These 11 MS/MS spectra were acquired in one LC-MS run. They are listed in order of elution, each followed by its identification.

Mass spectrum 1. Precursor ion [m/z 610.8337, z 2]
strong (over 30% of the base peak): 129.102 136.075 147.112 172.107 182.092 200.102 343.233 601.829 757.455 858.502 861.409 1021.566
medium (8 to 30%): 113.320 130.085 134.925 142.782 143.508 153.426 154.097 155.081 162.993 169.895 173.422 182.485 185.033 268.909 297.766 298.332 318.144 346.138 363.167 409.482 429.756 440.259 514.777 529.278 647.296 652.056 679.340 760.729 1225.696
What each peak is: 147.112 is y1 | 343.233 is y3 | 757.455 is y7 | 858.502 is y8 | 429.756 is y8^2+ | 1021.566 is y9 | 200.102 is b2 | 363.167 is b3 | 129.102 is y1-H2O | 130.085 is y1-NH3 | 182.092 is b2-H2O | 346.138 is b3-NH3 | 861.409 is b8-NH3 | 172.107 is a2 | 601.829 is precursor-H2O^2+ | 136.075 is imm(Y)
Best hit: QAYTGKTQPVK - 0.99
Calculated monoisotopic mass: 1219.6561 Da
Error: -2.7 ppm

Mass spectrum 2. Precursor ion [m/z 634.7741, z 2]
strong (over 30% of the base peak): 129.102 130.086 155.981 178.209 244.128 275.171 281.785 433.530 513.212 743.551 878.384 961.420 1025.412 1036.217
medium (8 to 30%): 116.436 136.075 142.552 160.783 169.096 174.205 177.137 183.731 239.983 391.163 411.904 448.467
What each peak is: 275.171 is y2 | 878.384 is y8 | 1025.412 is y9 | 513.212 is y9^2+ | 244.128 is b3 | 391.163 is b4 | 129.102 is y1-H2O | 130.086 is y1-NH3 | 961.420 is y9-CH4SO
Best hit: SGVM[Oxidation]NTDSDAQK - 0.90
Calculated monoisotopic mass: 1267.5350 Da
Error: -1.1 ppm

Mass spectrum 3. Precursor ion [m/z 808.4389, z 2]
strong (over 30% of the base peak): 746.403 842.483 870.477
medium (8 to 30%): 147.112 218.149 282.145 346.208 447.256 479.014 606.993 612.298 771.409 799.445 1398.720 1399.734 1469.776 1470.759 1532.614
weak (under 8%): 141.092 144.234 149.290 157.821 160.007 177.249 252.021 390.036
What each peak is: 147.112 is y1 | 218.149 is y2 | 346.208 is y4 | 447.256 is y5 | 746.403 is y8 | 771.409 is b8 | 870.477 is b9 | 1398.720 is b15 | 1469.776 is b16 | 842.483 is a9
Best hit: ARGASQSIVPTTTGAAK - 0.90
Calculated monoisotopic mass: 1614.8689 Da
Error: -3.5 ppm

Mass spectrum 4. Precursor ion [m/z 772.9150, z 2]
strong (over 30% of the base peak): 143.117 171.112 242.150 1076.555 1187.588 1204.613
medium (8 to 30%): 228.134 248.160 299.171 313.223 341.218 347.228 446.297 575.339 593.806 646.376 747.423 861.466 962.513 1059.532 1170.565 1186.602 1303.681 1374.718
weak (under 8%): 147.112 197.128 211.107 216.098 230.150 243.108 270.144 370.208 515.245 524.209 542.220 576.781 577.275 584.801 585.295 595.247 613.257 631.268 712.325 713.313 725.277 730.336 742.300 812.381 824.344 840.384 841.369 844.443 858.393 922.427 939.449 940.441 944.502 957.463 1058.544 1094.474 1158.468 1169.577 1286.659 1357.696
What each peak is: 147.112 is y1 | 248.160 is y2 | 347.228 is y3 | 446.297 is y4 | 575.339 is y5 | 646.376 is y6 | 747.423 is y7 | 861.466 is y8 | 962.513 is y9 | 1076.555 is y10 | 1204.613 is y11 | 1303.681 is y12 | 1374.718 is y13 | 171.112 is b2 | 242.150 is b3 | 341.218 is b4 | 230.150 is y2-H2O | 844.443 is y8-NH3 | 944.502 is y9-H2O | 1058.544 is y10-H2O | 1059.532 is y10-NH3 | 1186.602 is y11-H2O | 1187.588 is y11-NH3 | 593.806 is y11-H2O^2+ | 1286.659 is y12-NH3 | 1357.696 is y13-NH3 | 143.117 is a2 | 313.223 is a4 | 216.098 is int NT | 228.134 is int VQ | 243.108 is int QN | 299.171 is int AVQ
Best hit: AVAVQNTNTAEVVTK - 0.99
Calculated monoisotopic mass: 1543.8206 Da
Error: -3.3 ppm

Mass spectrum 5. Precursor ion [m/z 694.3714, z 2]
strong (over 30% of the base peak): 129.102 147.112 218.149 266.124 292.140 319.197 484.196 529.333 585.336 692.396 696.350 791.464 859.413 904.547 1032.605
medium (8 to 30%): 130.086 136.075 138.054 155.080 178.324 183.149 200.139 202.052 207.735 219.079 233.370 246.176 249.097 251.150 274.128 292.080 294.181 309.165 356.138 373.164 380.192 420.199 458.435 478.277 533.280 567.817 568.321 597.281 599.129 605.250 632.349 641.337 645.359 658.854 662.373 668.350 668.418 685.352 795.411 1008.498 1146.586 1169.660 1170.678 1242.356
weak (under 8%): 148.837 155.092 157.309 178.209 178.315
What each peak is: 147.112 is y1 | 218.149 is y2 | 319.197 is y3 | 529.333 is y5 | 692.396 is y6 | 791.464 is y7 | 904.547 is y8 | 1032.605 is y9 | 1169.660 is y10 | 585.336 is y10^2+ | 658.854 is y11^2+ | 219.079 is b2 | 356.138 is b3 | 484.196 is b4 | 597.281 is b5 | 696.350 is b6 | 859.413 is b7 | 129.102 is y1-H2O | 130.086 is y1-NH3 | 200.139 is y2-H2O | 155.080 is b2-CH4SO | 292.140 is b3-CH4SO | 420.199 is b4-CH4SO | 533.280 is b5-CH4SO | 632.349 is b6-CH4SO | 795.411 is b7-CH4SO | 668.350 is a6 | 662.373 is precursor-CH4SO^2+ | 266.124 is int HQ | 478.277 is int HQIV | 136.075 is imm(Y)
Best hit: AM[Oxidation]HQIVYPITAK - 0.99
Calculated monoisotopic mass: 1386.7330 Da
Error: -3.4 ppm

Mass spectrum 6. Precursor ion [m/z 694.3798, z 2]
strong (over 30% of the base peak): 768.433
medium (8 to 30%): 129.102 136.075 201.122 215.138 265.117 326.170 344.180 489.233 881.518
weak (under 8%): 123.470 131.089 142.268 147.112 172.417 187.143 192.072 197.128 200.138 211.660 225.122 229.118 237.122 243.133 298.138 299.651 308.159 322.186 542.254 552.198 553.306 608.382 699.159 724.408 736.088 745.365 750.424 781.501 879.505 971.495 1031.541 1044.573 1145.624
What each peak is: 768.433 is y7 | 881.518 is y8 | 1044.573 is y9 | 1145.624 is y10 | 243.133 is b2 | 344.180 is b3 | 553.306 is y5-NH3 | 750.424 is y7-H2O | 225.122 is b2-H2O | 326.170 is b3-H2O | 489.233 is b4-H2O | 215.138 is a2 | 237.122 is int TY-CO | 265.117 is int TY | 136.075 is imm(Y)
Best hit: ELTYIPTPNAIR - 0.90
Calculated monoisotopic mass: 1386.7507 Da
Error: -4.1 ppm

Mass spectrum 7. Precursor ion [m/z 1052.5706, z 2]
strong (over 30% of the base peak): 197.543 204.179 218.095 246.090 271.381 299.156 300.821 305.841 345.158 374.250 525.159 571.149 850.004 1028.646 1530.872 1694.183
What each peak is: 374.250 is y3 | 1028.646 is y9 | 1530.872 is y14 | 246.090 is b2 | 345.158 is b3 | 218.095 is a2
Best hit: NMVTGASTSQVSIILIDARK - 0.90
Calculated monoisotopic mass: 2103.1358 Da
Error: -4.3 ppm

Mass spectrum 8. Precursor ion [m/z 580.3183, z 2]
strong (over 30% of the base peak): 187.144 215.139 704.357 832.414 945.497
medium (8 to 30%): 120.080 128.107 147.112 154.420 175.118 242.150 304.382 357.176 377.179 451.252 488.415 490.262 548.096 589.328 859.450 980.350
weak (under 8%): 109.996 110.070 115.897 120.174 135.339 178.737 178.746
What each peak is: 175.118 is y1 | 377.179 is y3 | 490.262 is y4 | 589.328 is y5 | 704.357 is y6 | 832.414 is y7 | 945.497 is y8 | 215.139 is b2 | 187.144 is a2 | 242.150 is int IQ | 357.176 is int IQD
Best hit: TIIQDVLSDR - 0.99
Calculated monoisotopic mass: 1158.6245 Da
Error: -2.1 ppm

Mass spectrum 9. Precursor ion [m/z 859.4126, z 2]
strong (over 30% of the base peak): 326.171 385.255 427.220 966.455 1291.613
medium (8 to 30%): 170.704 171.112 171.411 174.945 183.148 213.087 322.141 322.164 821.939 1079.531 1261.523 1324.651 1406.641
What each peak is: 385.255 is y3 | 966.455 is y8 | 1079.531 is y9 | 1291.613 is y11 | 1406.641 is y12 | 427.220 is b4 | 171.112 is a2 | 213.087 is int DP | 326.171 is int PLD
Best hit: TPLDPDITYSDDPLR - 0.90
Calculated monoisotopic mass: 1716.8206 Da
Error: -5.8 ppm

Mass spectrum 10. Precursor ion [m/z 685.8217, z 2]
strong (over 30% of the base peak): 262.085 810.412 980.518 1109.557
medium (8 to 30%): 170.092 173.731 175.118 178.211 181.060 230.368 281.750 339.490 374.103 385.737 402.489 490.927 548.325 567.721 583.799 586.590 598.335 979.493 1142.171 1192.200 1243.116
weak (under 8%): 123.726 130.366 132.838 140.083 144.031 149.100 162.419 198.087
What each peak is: 175.118 is y1 | 598.335 is y4 | 810.412 is y6 | 980.518 is y8 | 1109.557 is y9 | 262.085 is b2 | 198.087 is b2-CH4SO | 374.103 is b3-NH3
Best hit: NM[Oxidation]EGLPDLFYR - 0.99
Calculated monoisotopic mass: 1369.6336 Da
Error: -3.5 ppm

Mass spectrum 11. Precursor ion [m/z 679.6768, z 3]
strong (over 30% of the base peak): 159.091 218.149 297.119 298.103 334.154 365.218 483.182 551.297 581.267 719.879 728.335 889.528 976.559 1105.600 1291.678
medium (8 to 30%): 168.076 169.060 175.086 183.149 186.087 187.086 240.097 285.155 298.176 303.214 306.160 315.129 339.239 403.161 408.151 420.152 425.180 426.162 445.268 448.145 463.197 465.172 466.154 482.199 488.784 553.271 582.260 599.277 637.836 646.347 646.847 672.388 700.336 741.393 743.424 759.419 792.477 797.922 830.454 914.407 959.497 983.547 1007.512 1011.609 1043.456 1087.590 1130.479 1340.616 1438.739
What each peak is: 218.149 is y2 | 365.218 is y3 | 551.297 is y4 | 792.477 is y6 | 889.528 is y7 | 445.268 is y7^2+ | 976.559 is y8 | 488.784 is y8^2+ | 1105.600 is y9 | 1291.678 is y10 | 646.347 is y10^2+ | 1438.739 is y11 | 719.879 is y11^2+ | 797.922 is y13^2+ | 186.087 is b2 | 315.129 is b3 | 599.277 is b6 | 1087.590 is y9-H2O | 637.836 is y10-NH3^2+ | 168.076 is b2-H2O | 169.060 is b2-NH3 | 297.119 is b3-H2O | 298.103 is b3-NH3 | 425.180 is b4-H2O | 426.162 is b4-NH3 | 482.199 is b5-H2O | 483.182 is b5-NH3 | 581.267 is b6-H2O | 728.335 is b7-H2O | 914.407 is b8-H2O | 1043.456 is b9-H2O | 1130.479 is b10-H2O | 1340.616 is b12-H2O | 285.155 is int QGV | 298.176 is int SPI | 306.160 is int FW-CO | 334.154 is int FW | 339.239 is int PIK | 403.161 is int WES | 463.197 is int FWE | 672.388 is int PIKWF | 743.424 is int PIKWFA | 159.091 is imm(W) | 646.847 is y10^2+ M+1
Best hit: QGEQGVFWESPIKWFAK - 0.99
Calculated monoisotopic mass: 2036.0156 Da
Error: -3.4 ppm

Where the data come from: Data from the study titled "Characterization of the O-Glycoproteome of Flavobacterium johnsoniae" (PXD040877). Material from Flavobacterium johnsoniae UW101 was analysed. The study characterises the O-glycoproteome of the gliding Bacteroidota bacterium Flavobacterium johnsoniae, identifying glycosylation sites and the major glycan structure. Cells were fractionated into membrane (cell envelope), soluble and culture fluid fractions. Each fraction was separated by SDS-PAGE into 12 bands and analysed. Conditions of this sample: strain: UW101; extract: SDS-PAGE gel bands, trypsin digest. Protein cleavage by trypsin. MS instrument: Orbitrap Fusion Lumos.